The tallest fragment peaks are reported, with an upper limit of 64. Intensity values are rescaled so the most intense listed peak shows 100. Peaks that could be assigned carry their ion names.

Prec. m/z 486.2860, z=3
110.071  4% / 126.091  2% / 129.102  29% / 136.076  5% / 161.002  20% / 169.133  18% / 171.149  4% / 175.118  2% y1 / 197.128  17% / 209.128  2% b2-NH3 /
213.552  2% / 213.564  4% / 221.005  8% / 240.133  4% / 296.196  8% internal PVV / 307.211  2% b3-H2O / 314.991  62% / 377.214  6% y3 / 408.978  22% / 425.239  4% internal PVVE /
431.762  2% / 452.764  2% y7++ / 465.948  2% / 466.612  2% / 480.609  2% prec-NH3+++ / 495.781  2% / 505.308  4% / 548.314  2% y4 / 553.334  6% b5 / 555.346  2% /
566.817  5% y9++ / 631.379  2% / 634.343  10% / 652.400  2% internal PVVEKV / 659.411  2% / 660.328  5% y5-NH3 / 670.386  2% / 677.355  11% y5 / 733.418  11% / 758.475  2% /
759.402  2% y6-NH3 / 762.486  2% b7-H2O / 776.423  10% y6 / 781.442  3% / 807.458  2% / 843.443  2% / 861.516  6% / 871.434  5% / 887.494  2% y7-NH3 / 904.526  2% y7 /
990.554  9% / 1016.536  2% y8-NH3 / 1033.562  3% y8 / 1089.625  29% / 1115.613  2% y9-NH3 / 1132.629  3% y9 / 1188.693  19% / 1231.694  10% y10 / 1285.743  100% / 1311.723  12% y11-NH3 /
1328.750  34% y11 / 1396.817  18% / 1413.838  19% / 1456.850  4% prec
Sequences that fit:
#1 KPVVEKVEK[Carbamyl]TTR, 85%
#2 another sequence or form, 15%
Molecular formula: C63H113N19O20
Calculated mass: 1455.8409 Da
Mass error: -3.3 ppm
Organism: Mus musculus
Observed mass: 1455.836 Da
Stretches of unproven order: none

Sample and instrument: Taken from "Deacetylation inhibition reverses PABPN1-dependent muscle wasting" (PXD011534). The sample was prepared from Mus musculus. The sample: genotype: PABPN1 knockdown (shRNA); extract: acetyl-lysine peptide enrichment. The peptides come from proteins digested with trypsin. The instrument was Q Exactive.